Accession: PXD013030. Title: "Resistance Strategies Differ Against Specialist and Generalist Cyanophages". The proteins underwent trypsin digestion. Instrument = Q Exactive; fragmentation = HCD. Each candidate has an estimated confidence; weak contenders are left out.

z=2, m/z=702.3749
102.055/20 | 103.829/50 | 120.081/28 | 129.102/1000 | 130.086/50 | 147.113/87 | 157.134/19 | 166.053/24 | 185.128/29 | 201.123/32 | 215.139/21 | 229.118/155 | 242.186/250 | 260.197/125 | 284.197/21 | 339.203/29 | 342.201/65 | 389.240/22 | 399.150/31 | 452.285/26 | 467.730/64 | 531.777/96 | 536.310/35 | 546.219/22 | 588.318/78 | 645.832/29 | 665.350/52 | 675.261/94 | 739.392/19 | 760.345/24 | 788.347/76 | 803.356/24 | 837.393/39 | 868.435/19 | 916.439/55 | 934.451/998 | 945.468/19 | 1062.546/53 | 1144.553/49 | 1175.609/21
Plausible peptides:
* LDLKPGDEFEIK - 99%
Calculated monoisotopic mass: 1402.7344 Da | Mass error: +0.6 ppm | Cleavages seen: 10 of 11 | Measured neutral mass: 1402.735 Da | Termini: one end was not made by the enzyme
Peaks accounted for: [(102.055, "Imm-E"), (120.081, "Imm-F"), (129.102, "y1-H2O"), (130.086, "y1-NH3"), (147.113, "y1"), (201.123, "a2"), (229.118, "b2"), (242.186, "y2-H2O"), (260.197, "y2"), (342.201, "b3"), (389.240, "y3"), (399.150, "int. PGDE"), (452.285, "b4-H2O"), (467.730, "y8^2+"), (531.777, "y9^2+"), (536.310, "y4"), (546.219, "int. PGDEF"), (588.318, "y10^2+"), (645.832, "y11^2+"), (665.350, "y5"), (675.261, "int. PGDEFE"), (739.392, "b7"), (837.393, "y7"), (868.435, "b8"), (916.439, "y8-H2O"), (934.451, "y8"), (1062.546, "y9"), (1144.553, "b10")]